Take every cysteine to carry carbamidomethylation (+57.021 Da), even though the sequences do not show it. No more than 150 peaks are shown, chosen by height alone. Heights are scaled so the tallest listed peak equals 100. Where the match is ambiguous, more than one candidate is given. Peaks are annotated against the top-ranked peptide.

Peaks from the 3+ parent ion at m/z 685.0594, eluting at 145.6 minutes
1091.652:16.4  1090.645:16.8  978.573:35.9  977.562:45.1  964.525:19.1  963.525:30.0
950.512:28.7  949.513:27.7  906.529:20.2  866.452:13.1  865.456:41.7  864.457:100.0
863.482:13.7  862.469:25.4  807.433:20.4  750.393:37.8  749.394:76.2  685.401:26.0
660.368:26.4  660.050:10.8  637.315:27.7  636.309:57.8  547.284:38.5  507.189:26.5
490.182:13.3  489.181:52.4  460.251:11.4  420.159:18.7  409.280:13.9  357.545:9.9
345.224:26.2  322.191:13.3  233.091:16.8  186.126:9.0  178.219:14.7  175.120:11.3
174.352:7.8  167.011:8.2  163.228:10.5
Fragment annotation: y8 (864.457), b10 (977.562), y8 isotope (865.456), y5 (547.284), b10 isotope (978.573), y9 (963.525), y6 (660.368), y3 (345.224), y7 (807.433), b9 (906.529), y9 isotope (964.525), b11 (1090.645), b11 isotope (1091.652), b4 (409.280), y8 2nd isotope (866.452), y4 (460.251), y1 (175.120)
Likeliest peptide: LPVVPITGEALVGFLSDLGR
Assignment confidence: 99%
PTMs: none
Molecular formula: C95H157N23O27
Monoisotopic mass: 2052.1619 Da
Precursor mass error: -2.7 ppm
Explained intensity: 48%
Bonds covered: 11 of 19
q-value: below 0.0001
Protein: Retinal-specific phospholipid-transporting ATPase ABCA4 (ABCA4, P78363)
Protein positions: 1566-1585
Organism: Homo sapiens
Precursor neutral mass: 2052.156 Da

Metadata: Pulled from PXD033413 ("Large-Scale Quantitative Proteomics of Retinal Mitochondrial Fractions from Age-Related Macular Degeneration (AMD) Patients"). Sample from Homo sapiens. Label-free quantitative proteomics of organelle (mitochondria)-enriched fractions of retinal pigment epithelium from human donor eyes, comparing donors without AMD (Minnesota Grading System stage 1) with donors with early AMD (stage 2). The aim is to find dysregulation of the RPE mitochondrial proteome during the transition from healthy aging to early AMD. Sample conditions: material: retinal pigment epithelium, organelle-enriched fraction; clinical group: no AMD (Minnesota Grading System stage 1). The protease used was trypsin. MS used: Orbitrap Fusion Lumos.